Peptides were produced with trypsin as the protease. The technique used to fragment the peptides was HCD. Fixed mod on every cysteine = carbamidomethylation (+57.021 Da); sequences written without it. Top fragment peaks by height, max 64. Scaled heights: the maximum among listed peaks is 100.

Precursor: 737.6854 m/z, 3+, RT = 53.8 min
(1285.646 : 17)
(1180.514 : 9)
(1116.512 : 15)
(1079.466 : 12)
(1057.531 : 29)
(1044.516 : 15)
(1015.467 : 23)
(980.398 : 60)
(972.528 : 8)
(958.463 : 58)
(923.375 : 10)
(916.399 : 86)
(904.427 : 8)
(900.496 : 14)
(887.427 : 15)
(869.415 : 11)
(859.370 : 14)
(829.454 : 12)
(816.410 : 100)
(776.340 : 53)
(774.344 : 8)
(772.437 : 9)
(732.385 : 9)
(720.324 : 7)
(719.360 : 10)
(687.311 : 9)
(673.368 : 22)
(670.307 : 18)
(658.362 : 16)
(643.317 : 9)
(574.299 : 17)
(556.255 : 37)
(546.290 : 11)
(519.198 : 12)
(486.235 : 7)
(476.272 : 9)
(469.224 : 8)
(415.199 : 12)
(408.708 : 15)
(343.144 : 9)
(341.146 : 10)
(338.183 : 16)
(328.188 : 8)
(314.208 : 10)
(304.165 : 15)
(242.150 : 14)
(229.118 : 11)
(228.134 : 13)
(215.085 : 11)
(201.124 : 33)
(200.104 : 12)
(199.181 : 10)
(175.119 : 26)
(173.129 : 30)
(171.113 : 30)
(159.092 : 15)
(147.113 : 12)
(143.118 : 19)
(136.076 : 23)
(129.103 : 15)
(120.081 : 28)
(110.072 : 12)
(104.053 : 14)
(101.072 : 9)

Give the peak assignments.
101.072 -> imm(Q) | 104.053 -> imm(M) | 120.081 -> imm(F) | 136.076 -> imm(Y) | 143.118 -> a2 | 171.113 -> b2 | 175.119 -> y1 | 228.134 -> int(VGA) | 242.150 -> b3 | 304.165 -> int(GFV) | 338.183 -> y2 | 469.224 -> y3 | 556.255 -> y4 | 574.299 -> b6 | 673.368 -> b7 | 772.437 -> b8 | 776.340 -> y6 | 829.454 -> b9 | 900.496 -> b10 | 916.399 -> y8-CH4SO | 923.375 -> y7 | 980.398 -> y8 | 1015.467 -> y9-CH4SO | 1079.466 -> y9 | 1116.512 -> y10-CH4SO | 1180.514 -> y10

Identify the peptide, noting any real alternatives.
VAAQGFVVGAMTVGM(+15.99)GYSMYR
Certainty: 0.99

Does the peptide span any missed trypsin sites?
None were missed.